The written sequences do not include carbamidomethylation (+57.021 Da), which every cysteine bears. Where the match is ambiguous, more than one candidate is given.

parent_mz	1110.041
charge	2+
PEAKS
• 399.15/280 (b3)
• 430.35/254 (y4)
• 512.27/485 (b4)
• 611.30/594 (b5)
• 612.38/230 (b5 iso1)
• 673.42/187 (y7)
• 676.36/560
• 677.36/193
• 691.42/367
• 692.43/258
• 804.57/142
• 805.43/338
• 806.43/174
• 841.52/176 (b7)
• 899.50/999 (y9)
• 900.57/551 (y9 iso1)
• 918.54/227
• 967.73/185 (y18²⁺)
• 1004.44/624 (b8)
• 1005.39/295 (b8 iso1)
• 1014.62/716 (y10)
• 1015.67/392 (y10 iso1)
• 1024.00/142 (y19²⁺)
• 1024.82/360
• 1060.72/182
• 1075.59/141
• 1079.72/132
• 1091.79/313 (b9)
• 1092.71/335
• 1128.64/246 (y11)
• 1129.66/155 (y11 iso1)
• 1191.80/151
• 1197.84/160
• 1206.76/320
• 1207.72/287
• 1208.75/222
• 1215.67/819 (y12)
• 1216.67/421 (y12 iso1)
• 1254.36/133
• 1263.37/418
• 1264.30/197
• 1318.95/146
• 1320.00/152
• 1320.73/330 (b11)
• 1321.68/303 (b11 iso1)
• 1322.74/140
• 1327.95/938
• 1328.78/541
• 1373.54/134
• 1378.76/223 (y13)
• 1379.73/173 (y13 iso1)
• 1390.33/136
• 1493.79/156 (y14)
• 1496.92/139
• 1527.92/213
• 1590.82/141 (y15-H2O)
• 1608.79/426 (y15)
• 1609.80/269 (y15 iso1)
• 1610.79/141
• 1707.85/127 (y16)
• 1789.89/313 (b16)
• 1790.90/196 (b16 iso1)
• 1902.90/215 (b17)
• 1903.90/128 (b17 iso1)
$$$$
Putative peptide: [Carbamyl]-EIILVDDYSNDPEDGALLGK (confidence 90%)
Matched intensity: 58%
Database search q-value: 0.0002

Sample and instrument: Species in the dataset: Homo sapiens and Mus musculus. Sample conditions: method: CID, ion trap MS/MS peak list (MaxQuant). Digestion of the proteins employed trypsin. Fragments were measured at unit resolution, so match them within 0.5 m/z.